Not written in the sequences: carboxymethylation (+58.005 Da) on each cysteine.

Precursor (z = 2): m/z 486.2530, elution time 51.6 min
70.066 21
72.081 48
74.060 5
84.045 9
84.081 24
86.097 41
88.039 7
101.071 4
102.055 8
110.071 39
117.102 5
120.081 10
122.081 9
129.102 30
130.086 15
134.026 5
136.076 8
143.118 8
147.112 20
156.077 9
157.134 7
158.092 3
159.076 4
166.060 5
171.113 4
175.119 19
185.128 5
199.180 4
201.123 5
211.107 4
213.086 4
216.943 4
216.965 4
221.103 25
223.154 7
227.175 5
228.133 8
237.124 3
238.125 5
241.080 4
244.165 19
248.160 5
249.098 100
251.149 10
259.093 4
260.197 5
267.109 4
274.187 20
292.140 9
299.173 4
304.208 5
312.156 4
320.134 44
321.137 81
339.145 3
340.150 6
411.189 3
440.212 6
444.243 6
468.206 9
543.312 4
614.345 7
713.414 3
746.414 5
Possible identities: {"EEVAVAEPK": "fairly confident"}
Mods: none
Formula: C42H70N10O16
Theoretical neutral mass: 970.4971 Da
Precursor error: -5.8 ppm
Intensity explained: 28%
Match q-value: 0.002
From protein: Unc-13 homolog A (UNC13A, A0A8I3WWH1)
Protein positions: 361-369
Protein's organism: Callithrix jacchus
Measured neutral mass: 970.491 Da
Ions assigned:
70.066 immonium P
72.081 immonium V
84.045 immonium E-18
84.081 immonium K-17
102.055 a1
129.102 y1-18
130.086 y1-17
147.112 y1
241.080 b2-18
244.165 y2
259.093 b2
340.150 b3-18
411.189 b4-18
444.243 y4
543.312 y5
614.345 y6
713.414 y7

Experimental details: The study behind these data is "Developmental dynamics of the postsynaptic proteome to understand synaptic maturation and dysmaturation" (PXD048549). The study covers Callithrix jacchus and Mus musculus. Postsynaptic density purified by differential and sucrose gradient centrifugation; reduction, carboxymethylation, desalting, trypsin digestion; nano-LC C18 250 min gradient on Q Exactive HF-X, positive mode, top-10 data-dependent acquisition, label-free quantification. Experimental condition: health: normal; time: adult; extract: postsynaptic density fraction. The protease used was trypsin. Instrument: Q Exactive HF-X, HCD.